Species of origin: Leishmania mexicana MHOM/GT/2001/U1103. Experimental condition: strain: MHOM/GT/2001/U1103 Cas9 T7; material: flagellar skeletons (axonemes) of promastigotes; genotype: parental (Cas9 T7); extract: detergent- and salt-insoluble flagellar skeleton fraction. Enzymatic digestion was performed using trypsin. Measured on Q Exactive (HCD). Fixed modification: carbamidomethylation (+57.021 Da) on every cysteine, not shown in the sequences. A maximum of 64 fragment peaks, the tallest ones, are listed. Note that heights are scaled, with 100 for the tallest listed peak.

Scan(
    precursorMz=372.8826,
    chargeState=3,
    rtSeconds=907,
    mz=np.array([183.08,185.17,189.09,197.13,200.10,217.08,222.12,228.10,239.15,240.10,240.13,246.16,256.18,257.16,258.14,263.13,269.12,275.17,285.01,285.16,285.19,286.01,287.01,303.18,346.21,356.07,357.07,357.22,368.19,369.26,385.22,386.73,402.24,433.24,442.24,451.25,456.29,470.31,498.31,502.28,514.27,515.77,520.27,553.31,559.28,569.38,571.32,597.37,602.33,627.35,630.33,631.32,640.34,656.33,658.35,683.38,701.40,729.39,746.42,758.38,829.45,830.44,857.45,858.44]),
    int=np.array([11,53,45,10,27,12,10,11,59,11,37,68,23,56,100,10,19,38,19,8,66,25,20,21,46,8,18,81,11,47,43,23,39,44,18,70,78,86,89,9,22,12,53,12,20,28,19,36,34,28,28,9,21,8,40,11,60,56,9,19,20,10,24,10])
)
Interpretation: LVREVSSAQK (very strong)
Elemental formula: C47H85N15O16
Calculated mass: 1115.6299 Da
Mass error: -3.5 ppm
Matched intensity: 35%
Bonds covered: 7 of 9
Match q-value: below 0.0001
Measured neutral mass: 1115.626 Da
Annotation: 258.14 [y2-NH3] | 498.31 [b4] | 470.31 [a4] | 257.16 [y2-H2O] | 185.17 [a2] | 520.27 [y5] | 369.26 [b3] | 346.21 [y3] | 433.24 [y4] | 385.22 [VRE internal] | 275.17 [y2] | 597.37 [b5] | 569.38 [a5] | 502.28 [y9^2]